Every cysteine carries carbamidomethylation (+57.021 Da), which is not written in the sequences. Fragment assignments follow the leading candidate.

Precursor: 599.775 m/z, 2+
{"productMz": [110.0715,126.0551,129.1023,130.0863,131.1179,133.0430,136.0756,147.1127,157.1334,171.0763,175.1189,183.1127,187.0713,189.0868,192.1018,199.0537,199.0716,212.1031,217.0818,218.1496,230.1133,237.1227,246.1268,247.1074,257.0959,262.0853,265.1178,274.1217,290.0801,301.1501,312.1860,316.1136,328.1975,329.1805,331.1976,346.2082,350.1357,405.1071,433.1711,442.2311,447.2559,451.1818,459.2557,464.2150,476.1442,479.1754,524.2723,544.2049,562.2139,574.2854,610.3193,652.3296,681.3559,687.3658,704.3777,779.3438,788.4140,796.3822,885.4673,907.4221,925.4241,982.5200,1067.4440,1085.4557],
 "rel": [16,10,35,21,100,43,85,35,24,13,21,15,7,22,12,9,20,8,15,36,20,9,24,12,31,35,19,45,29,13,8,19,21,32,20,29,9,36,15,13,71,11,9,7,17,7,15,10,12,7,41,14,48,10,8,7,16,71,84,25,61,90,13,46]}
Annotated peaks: 147.1127 y1 +K, 218.1496 y2 +A, 346.2082 y3 +Q, 447.2559 y4 +T, 610.3193 y5 +Y, 681.3559 y6 +A, 796.3822 y7 +D, 925.4241 y8 +E, 1085.4557 y9 +C, 274.1217 b2 +IC, 129.1023 y1-H2O, 130.0863 y1-NH3, 328.1975 y3-H2O, 329.1805 y3-NH3, 907.4221 y8-H2O, 1067.4440 y9-H2O, 246.1268 a2, 187.0713 int(DA), 212.1031 int(TQ-H2O), 230.1133 int(TQ), 237.1227 int(YT-CO), 247.1074 int(YT-H2O), 262.0853 int(CE-CO), 265.1178 int(YT), 290.0801 int(CE), 301.1501 int(TQA), 316.1136 int(EDA), 350.1357 int(DAY), 405.1071 int(CED), 451.1818 int(DAYT), 464.2150 int(AYTQ), 476.1442 int(CEDA), 479.1754 int(EDAY), 133.0430 C(cam) immonium, 136.0756 Y immonium
Top candidate: ICEDAYTQAK (0.99)
Calculated mass: 1197.5336 Da
Matched intensity: 62%
Cleavages seen: 9 of 9
Observed mass: 1197.535 Da
Order not shown by the fragments: none

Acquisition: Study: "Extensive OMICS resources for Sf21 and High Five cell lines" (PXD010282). The study covers Spodoptera frugiperda and Trichoplusia ni. Enzymatic digestion was performed using trypsin. Processing: isotope clusters collapsed and converted to charge 1; other peaks left as measured.